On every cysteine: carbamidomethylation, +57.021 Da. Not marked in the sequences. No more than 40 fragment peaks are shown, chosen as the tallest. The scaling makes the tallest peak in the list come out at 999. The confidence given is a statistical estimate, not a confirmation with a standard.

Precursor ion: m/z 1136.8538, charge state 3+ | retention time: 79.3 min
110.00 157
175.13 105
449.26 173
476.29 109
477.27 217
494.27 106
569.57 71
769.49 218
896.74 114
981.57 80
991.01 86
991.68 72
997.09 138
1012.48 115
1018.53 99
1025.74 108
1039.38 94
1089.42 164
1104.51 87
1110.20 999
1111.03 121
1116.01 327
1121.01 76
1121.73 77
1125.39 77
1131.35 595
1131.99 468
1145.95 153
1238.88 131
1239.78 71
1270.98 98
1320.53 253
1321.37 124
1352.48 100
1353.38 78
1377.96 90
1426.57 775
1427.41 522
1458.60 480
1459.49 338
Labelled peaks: H immonium (110.00) | y1+ (175.13) | b4-H2O+ (476.29) | b4-NH3+ (477.27) | b4+ (494.27) | y9++ (569.57) | y6+ (769.49) | y14++ (896.74) | y8+ (981.57) | y16++ (997.09) | y24+++ (1018.53) | y18++ (1121.01) | y20++ (1270.98) | b21++ (1320.53) | y21++ (1352.48) | y23++ (1458.60)
Proposed peptide: QVEHPDYWLTM[Oxidation]SNPWEIERPDCTYAVR [90%]
Modifications: oxidation on M11; Matched intensity: 29%; Cleavages seen: 11 of 26; Stretches of unproven order: Q1-E3, P5-D6, W8-L9, T10-M11, S12-N13, P14-E18, P20-D21, C22-V26

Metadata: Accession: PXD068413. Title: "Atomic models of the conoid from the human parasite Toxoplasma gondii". The sample material stems from Toxoplasma gondii. Protease: trypsin. Run on Orbitrap Eclipse. Fragment m/z values are accurate only to about 0.5.